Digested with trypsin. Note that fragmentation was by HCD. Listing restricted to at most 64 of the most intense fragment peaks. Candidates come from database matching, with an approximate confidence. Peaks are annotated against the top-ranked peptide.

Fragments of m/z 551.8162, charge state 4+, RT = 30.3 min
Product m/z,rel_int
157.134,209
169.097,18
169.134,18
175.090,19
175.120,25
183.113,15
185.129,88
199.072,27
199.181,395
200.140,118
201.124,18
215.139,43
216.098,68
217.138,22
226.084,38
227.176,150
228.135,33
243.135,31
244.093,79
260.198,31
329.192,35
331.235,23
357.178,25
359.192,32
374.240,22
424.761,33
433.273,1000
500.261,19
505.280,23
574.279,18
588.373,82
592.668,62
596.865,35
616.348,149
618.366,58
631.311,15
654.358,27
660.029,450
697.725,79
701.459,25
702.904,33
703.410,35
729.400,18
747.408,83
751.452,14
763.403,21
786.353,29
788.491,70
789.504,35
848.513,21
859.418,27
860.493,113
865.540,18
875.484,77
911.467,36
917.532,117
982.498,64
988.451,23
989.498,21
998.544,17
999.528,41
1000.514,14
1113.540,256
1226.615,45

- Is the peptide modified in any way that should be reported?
  The answer is no.

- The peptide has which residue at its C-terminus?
  Arginine [R].

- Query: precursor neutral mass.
  2203.236 Da; that is (m/z − 1.00728) times 4.

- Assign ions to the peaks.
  [(433.273, "y8++"), (660.029, "y18+++"), (199.181, "a2+"), (157.134, "internal-AL-CO"), (227.176, "b2+"), (616.348, "y17+++"), (185.129, "internal-AL"), (697.725, "y19+++"), (216.098, "internal-TN"), (592.668, "y16+++"), (329.192, "y3+"), (703.410, "y13++ 13C"), (596.865, "y11++"), (702.904, "y13++"), (424.761, "y8-NH3++"), (175.120, "y1+"), (848.513, "y8-NH3+"), (865.540, "y8+"), (169.097, "internal-PA")]

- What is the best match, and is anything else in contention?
  IIMATNRPDVLDPALVRPGR
Assignment confidence: 0.99
Competing matches: none

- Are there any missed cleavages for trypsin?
  It has none.